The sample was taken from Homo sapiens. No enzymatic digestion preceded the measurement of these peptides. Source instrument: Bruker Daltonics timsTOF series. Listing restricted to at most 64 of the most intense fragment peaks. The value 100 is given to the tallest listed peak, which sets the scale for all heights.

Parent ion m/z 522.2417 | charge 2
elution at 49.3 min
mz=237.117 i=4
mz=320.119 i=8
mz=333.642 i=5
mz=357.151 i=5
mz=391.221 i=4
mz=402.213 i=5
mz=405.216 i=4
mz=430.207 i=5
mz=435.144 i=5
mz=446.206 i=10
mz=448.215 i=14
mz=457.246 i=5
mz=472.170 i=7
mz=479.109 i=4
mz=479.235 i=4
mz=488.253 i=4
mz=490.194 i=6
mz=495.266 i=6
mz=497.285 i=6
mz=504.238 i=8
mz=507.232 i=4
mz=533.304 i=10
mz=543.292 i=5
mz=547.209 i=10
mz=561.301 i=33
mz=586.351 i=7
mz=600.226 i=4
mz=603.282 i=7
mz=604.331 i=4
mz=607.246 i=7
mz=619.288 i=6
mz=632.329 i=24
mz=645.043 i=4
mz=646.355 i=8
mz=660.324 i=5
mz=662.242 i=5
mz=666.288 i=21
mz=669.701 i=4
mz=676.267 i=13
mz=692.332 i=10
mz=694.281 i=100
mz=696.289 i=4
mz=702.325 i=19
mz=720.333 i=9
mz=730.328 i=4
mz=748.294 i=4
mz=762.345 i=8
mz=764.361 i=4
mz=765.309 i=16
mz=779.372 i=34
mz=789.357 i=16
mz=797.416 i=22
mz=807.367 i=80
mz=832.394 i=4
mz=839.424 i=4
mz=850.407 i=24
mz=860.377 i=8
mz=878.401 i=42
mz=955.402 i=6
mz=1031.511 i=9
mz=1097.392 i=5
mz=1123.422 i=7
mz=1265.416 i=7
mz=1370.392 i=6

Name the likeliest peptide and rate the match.
DMKDGFLAF
Estimated probability: 99%

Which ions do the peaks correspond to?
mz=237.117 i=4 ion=none
mz=320.119 i=8 ion=int. DGF
mz=333.642 i=5 ion=none
mz=357.151 i=5 ion=b3-H2O
mz=391.221 i=4 ion=none
mz=402.213 i=5 ion=none
mz=405.216 i=4 ion=none
mz=430.207 i=5 ion=none
mz=435.144 i=5 ion=none
mz=446.206 i=10 ion=none
mz=448.215 i=14 ion=int. KDGF
mz=457.246 i=5 ion=none
mz=472.170 i=7 ion=none
mz=479.109 i=4 ion=none
mz=479.235 i=4 ion=none
mz=488.253 i=4 ion=none
mz=490.194 i=6 ion=b4
mz=495.266 i=6 ion=none
mz=497.285 i=6 ion=none
mz=504.238 i=8 ion=none
mz=507.232 i=4 ion=none
mz=533.304 i=10 ion=none
mz=543.292 i=5 ion=none
mz=547.209 i=10 ion=b5
mz=561.301 i=33 ion=none
mz=586.351 i=7 ion=none
mz=600.226 i=4 ion=none
mz=603.282 i=7 ion=none
mz=604.331 i=4 ion=none
mz=607.246 i=7 ion=none
mz=619.288 i=6 ion=none
mz=632.329 i=24 ion=none
mz=645.043 i=4 ion=none
mz=646.355 i=8 ion=none
mz=660.324 i=5 ion=none
mz=662.242 i=5 ion=none
mz=666.288 i=21 ion=a6
mz=669.701 i=4 ion=none
mz=676.267 i=13 ion=b6-H2O
mz=692.332 i=10 ion=none
mz=694.281 i=100 ion=b6
mz=696.289 i=4 ion=none
mz=702.325 i=19 ion=none
mz=720.333 i=9 ion=none
mz=730.328 i=4 ion=none
mz=748.294 i=4 ion=none
mz=762.345 i=8 ion=none
mz=764.361 i=4 ion=none
mz=765.309 i=16 ion=none
mz=779.372 i=34 ion=a7
mz=789.357 i=16 ion=b7-H2O
mz=797.416 i=22 ion=y7
mz=807.367 i=80 ion=b7
mz=832.394 i=4 ion=none
mz=839.424 i=4 ion=none
mz=850.407 i=24 ion=a8
mz=860.377 i=8 ion=none
mz=878.401 i=42 ion=b8
mz=955.402 i=6 ion=none
mz=1031.511 i=9 ion=none
mz=1097.392 i=5 ion=none
mz=1123.422 i=7 ion=none
mz=1265.416 i=7 ion=none
mz=1370.392 i=6 ion=none

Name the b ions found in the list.
b4, b5, b6, b7 and b8.